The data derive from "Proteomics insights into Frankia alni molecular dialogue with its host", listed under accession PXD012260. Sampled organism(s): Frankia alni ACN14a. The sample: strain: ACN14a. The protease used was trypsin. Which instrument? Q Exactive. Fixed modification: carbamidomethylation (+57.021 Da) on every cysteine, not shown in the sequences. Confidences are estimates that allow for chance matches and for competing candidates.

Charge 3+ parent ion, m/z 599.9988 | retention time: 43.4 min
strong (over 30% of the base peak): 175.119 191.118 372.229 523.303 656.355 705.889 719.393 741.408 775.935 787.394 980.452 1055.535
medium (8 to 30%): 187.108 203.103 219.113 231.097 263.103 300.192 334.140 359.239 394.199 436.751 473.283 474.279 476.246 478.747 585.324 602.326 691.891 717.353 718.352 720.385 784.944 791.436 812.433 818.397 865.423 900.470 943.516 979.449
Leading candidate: TELSIRPEEIRDALR
Assignment confidence: 90%
Elemental formula: C76H132N24O26
Calculated mass: 1796.9745 Da
Share of listed intensity explained: 36%
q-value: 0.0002
Source protein: ATP synthase subunit alpha (atpA, Q0RDB2)
Order taken from the database: T1-E2, L3-E8, I10-D12, A13-L14
What each peak is:
y1+: 175.119
a2+: 203.103
b2+: 231.097
y3+: 359.239
y6++: 372.229
y7++: 436.751
y13+++: 523.303
y12-NH3++: 719.393
y13-NH3++: 775.935
b14++: 812.433
b9+: 1055.535